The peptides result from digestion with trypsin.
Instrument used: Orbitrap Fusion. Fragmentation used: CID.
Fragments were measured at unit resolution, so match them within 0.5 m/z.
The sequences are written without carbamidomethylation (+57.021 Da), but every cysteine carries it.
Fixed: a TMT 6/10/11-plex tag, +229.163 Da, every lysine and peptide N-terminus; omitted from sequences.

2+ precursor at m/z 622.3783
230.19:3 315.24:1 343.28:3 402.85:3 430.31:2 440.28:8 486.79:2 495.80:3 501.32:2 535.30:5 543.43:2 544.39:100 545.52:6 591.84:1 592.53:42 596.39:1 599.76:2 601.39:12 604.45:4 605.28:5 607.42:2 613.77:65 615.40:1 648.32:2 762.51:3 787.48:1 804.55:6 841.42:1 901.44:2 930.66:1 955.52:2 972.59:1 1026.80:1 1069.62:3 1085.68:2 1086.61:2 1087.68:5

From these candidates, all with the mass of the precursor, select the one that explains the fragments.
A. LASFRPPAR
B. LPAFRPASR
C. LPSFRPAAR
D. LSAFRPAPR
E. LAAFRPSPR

Answer: D
b and y ion matches: 10 for A, 8 for B, 7 for C, 13 for D and 6 for E.

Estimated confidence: firm
Identified fragments: [(613.77, "precursor-H2O 2+"), (440.28, "y4"), (804.55, "b5"), (535.30, "b8 2+"), (402.85, "b5 2+"), (1069.62, "b8"), (430.31, "b2"), (501.32, "b3"), (315.24, "a1"), (972.59, "b7")]